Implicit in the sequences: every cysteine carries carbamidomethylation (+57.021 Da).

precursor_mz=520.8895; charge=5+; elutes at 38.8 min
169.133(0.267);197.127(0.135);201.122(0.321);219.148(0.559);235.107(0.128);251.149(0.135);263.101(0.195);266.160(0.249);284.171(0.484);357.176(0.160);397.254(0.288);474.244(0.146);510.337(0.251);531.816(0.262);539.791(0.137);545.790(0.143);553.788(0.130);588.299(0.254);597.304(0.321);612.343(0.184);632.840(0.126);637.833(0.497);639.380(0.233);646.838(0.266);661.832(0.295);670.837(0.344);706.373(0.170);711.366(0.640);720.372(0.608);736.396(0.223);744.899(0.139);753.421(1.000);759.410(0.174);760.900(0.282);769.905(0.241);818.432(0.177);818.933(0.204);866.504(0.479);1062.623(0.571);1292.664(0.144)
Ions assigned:
- y2 +HK, 284.17
- y3 +L, 397.25
- y4 +L, 510.34
- y5 +E, 639.38
- y6 +N, 753.42
- y7 +I, 866.50
- y9 +PV, 1062.62
- y9++, 531.82
- b12++, 720.37
- b13++ +V, 769.91
- b14++ +P, 818.43
- y2-H2O, 266.16
- y6-NH3, 736.40
- b12-H2O++, 711.37
- b13-H2O++, 760.90
- a2, 219.15
- internal VP-CO, 169.13
- internal VP, 197.13
- internal FD-CO, 235.11
- internal LH, 251.15
- internal FD, 263.10
- internal INE, 357.18
- b14++ 13C, 818.93
Ranking:
- VFDINIRPPHYSVPVINELLHK | strong
Mods: none | Molecular formula: C122H190N32O31 | Monoisotopic mass: 2599.4275 Da | Precursor mass error: -6.3 ppm | Share of listed intensity explained: 67% | Bonds covered: 9 of 21

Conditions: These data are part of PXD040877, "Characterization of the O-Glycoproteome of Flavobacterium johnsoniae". Sample: Flavobacterium johnsoniae UW101. Recorded for this sample: strain: UW101; material: soluble fraction; extract: SDS-PAGE gel bands, trypsin digest. The proteins were cleaved with trypsin. The instrument in this experiment was Orbitrap Fusion Lumos.